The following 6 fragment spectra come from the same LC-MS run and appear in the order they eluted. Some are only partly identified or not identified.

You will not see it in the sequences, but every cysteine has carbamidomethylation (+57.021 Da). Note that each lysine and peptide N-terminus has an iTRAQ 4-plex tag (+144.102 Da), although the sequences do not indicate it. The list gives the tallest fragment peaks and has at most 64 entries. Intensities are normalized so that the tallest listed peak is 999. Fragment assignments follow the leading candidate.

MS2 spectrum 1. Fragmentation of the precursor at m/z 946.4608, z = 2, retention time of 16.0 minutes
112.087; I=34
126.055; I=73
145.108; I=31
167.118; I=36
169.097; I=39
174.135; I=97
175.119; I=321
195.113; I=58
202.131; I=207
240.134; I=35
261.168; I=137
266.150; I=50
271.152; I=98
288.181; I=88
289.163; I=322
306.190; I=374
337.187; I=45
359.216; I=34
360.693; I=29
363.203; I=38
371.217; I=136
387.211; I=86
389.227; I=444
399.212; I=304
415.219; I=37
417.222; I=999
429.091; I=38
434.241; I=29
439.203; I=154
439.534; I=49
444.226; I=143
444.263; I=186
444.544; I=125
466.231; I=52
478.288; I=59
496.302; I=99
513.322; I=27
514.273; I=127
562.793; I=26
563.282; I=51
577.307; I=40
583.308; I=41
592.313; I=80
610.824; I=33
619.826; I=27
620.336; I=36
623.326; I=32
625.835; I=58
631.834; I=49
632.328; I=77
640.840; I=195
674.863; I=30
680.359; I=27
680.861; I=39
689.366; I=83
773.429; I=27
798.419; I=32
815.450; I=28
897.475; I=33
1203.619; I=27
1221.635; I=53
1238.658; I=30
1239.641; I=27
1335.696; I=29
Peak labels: Imm-R-NH3 (112.087); tag ion (145.108); internal PP-CO (167.118); internal PA (169.097); a1 (174.135); y1 (175.119); internal PP (195.113); b1 (202.131); internal PAA (240.134); a2 (261.168); internal PPA (266.150); b2-H2O (271.152); b2 (289.163); internal PPAA (337.187); internal PPPA (363.203); a3 (389.227); b3-H2O (399.212); b3 (417.222); internal PPPAA (434.241); internal PPAAE (466.231); y4-H3PO4 (513.322); b4 (514.273); internal PPPAAE (563.282); y11-H3PO4 2+ (592.313); y12-H3PO4 2+ (640.840); y13-H3PO4 2+ (689.366); y7-H3PO4 (815.450); prec-H3PO4 2+ (897.475)
Peptide candidates:
- GSQPPPAAESQSS[+79.9663]LRR - medium, 65%
- GSQPPPAAESQS[+79.9663]SLRR - very low, 25%
- GSQPPPAAES[+79.9663]QSSLRR - very low, 10%
Localization is not certain.
Species: Homo sapiens

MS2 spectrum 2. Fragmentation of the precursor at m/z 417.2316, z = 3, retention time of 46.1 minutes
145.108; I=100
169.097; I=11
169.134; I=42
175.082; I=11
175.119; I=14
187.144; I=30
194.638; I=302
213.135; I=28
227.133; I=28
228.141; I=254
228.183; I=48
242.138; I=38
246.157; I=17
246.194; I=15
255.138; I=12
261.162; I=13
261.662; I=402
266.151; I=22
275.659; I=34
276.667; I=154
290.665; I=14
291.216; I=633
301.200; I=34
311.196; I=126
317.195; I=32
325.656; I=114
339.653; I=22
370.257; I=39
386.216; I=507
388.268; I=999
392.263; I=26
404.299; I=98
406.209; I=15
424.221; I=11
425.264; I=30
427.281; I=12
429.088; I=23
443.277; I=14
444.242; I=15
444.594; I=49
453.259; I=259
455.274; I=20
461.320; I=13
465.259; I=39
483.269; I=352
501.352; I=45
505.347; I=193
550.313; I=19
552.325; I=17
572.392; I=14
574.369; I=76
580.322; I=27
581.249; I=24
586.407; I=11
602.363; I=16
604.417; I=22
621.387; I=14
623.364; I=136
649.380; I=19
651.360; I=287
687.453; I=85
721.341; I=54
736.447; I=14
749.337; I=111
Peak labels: tag ion (145.108); internal PA (169.097); y2 2+ (194.638); b1 (246.157); internal PPA (266.151); y1 (291.216); b2 (317.195); y2-H2O (370.257); b3-H3PO4 (386.216); y2 (388.268); b4-H3PO4 (483.269); y3 (501.352); y4 (572.392); b5-H3PO4 (580.322); b4 (581.249); b6-H3PO4 (651.360); a6 (721.341); b6 (749.337)
Peptide candidates:
- TAS[+79.9663]PPALPK - high, 99%
Calculated mass: 1248.6723 Da | Precursor mass error: +0.6 ppm | Explained intensity: 57% | Species: Homo sapiens | Order not fixed by the main ion series: S3-P4

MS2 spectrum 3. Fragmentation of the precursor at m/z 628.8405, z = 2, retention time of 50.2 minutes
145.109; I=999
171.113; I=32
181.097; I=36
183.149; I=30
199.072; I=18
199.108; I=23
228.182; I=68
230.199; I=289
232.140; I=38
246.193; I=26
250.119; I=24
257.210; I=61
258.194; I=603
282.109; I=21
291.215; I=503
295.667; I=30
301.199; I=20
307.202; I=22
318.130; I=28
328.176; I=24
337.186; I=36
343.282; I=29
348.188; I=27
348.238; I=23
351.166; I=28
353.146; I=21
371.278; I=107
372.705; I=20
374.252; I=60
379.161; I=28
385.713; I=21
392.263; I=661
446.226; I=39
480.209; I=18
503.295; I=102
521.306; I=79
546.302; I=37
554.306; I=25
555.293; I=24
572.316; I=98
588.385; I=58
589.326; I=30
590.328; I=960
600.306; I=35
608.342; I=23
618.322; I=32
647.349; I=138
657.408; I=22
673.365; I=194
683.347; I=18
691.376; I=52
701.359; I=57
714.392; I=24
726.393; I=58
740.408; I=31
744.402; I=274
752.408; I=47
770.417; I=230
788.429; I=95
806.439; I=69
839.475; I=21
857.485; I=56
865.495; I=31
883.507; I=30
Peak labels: tag ion (145.109); a1 (230.199); b1 (258.194); y1 (291.215); y4-H2O 2+ (295.667); internal SET (318.130); a2 (343.282); b2 (371.278); y2-H2O (374.252); y2 (392.263); y3-H2O (503.295); y3 (521.306); y4-H2O (590.328); y4 (608.342); y5-H3PO4 (691.376); y6-H3PO4 (788.429)
Peptide candidates:
- ILPT[+79.9663]SETK - low, 50%
- ILPTS[+79.9663]ETK - low, 50%
Localization is not certain.
Species: Homo sapiens

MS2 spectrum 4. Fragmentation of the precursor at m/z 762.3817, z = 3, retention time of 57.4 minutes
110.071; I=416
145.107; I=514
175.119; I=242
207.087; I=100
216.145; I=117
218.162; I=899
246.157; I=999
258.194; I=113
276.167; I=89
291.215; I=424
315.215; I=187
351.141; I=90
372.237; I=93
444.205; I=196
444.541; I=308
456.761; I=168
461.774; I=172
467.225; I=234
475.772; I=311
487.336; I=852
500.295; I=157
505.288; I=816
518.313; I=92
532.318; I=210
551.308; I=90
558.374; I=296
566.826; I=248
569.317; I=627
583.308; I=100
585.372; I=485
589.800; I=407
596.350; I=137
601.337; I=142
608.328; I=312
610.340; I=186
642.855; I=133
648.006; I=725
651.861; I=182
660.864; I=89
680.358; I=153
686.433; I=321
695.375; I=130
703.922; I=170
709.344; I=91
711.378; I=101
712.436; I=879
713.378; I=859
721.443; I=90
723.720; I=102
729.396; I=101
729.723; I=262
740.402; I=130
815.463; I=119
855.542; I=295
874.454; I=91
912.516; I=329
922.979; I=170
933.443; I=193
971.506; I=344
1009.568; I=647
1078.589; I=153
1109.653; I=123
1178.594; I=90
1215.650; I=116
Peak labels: Imm-H (110.071); tag ion (145.107); y1 (175.119); a1 (218.162); b1 (246.157); y2 (276.167); a2 (315.215); y8 2+ (456.761); y9 2+ (505.288); internal PPSTTV (583.308); y5 (585.372); b11-H3PO4 2+ (589.800); y11-H3PO4 2+ (608.328); y13-H3PO4 2+ (680.358); b6-H2O (711.378); b6 (729.396); prec-H3PO4 3+ (729.723); y7 (815.463); y17-H3PO4 2+ (874.454); y8 (912.516); y18-H3PO4 2+ (922.979); y19-H3PO4 2+ (971.506); y9 (1009.568); y10-H3PO4 (1078.589); b11-H3PO4 (1178.594); y11-H3PO4 (1215.650)
Peptide candidates:
- TPPSTTVGSHS[+79.9663]PPETPVLTR - high, 98%
Calculated mass: 2284.1222 Da | Precursor mass error: +0.5 ppm | Explained intensity: 46% | Species: Homo sapiens | Order not fixed by the main ion series: P2-T6, V7-S11, E14-T15, P16-L18

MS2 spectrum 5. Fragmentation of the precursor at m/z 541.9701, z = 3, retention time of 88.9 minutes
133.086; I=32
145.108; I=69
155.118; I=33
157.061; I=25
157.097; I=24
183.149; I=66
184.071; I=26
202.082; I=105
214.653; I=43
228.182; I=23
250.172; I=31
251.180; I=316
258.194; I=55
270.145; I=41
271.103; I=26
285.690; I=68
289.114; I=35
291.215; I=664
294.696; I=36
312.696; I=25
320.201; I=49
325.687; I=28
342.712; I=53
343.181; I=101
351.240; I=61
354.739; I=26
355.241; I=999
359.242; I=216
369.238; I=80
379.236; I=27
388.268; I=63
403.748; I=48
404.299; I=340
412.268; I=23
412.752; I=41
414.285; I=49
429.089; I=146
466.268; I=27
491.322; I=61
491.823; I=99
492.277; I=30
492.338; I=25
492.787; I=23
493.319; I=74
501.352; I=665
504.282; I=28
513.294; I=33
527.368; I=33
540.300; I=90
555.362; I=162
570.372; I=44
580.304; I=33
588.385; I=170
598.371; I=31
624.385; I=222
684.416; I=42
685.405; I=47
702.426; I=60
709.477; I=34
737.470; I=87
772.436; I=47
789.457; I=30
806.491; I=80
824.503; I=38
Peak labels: tag ion (145.108); internal SN-H2O (184.071); internal SN (202.082); y3 2+ (251.180); b1 (258.194); internal SNS-H2O (271.103); y4-H2O 2+ (285.690); internal SNS (289.114); y1 (291.215); y4 2+ (294.696); y5-H2O 2+ (342.712); b2 (359.242); y2 (404.299); y3 (501.352); a4 (527.368); b4 (555.362); y4-H2O (570.372); y4 (588.385); b5-H3PO4 (624.385); y5-H2O (684.416); y5-NH3 (685.405); y5 (702.426); b6-H3PO4 (737.470); y6-NH3 (772.436); y6 (789.457); b7-H3PO4 (824.503)
Peptide candidates:
- LTPVS[+79.9663]LSNSPIK - high, 99%
Calculated mass: 1622.8888 Da | Precursor mass error: -0.2 ppm | Explained intensity: 57% | Species: Homo sapiens | Order not fixed by the main ion series: P3-V4, S5-L6

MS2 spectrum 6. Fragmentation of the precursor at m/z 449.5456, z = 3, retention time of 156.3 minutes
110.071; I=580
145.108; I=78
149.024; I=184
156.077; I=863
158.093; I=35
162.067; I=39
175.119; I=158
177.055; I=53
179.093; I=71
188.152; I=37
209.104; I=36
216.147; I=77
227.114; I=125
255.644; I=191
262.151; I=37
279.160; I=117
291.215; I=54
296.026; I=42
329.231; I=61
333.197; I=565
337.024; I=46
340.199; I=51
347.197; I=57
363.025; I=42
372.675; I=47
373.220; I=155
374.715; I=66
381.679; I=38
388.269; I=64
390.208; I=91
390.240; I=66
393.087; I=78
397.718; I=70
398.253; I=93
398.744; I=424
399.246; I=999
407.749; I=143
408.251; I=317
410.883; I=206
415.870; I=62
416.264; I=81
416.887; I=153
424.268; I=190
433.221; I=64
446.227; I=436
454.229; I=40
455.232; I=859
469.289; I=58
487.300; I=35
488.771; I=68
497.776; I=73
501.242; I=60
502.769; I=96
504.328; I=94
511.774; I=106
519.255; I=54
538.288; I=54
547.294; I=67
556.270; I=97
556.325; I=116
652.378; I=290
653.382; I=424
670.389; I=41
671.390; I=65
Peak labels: Imm-H (110.071); tag ion (145.108); y1 (156.077); a1 (188.152); y2-H2O (209.104); b1 (216.147); y2 (227.114); b2 (329.231); y3 (340.199); b6-H3PO4 2+ (347.197); y7-H3PO4 2+ (381.679); a3 (388.269); b7-H3PO4 2+ (397.718); b3-H2O (398.253); b3 (416.264); prec-H3PO4 3+ (416.887); b4-H2O (469.289); b4 (487.300); b9-H3PO4 2+ (511.774); b10-H3PO4 2+ (547.294); y5 (556.270); b5-H3PO4 (556.325)
Peptide candidates:
- ALSAS[+79.9663]HTDLAH - high, 98%
Calculated mass: 1345.6149 Da | Precursor mass error: +0.0 ppm | Explained intensity: 29% | Order not fixed by the main ion series: S5-H6, T7-D8

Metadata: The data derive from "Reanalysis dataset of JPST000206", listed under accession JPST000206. The sample derives from Homo sapiens. Sample details: strain: HCT116; material: cells; extract: IMAC phosphopeptide enrichment; itraq mix: metastatic clone (116, 117) and non-metastatic parent clone (114, 115). The peptides come from proteins digested with trypsin. Mass spectrometer used: LTQ Orbitrap Velos.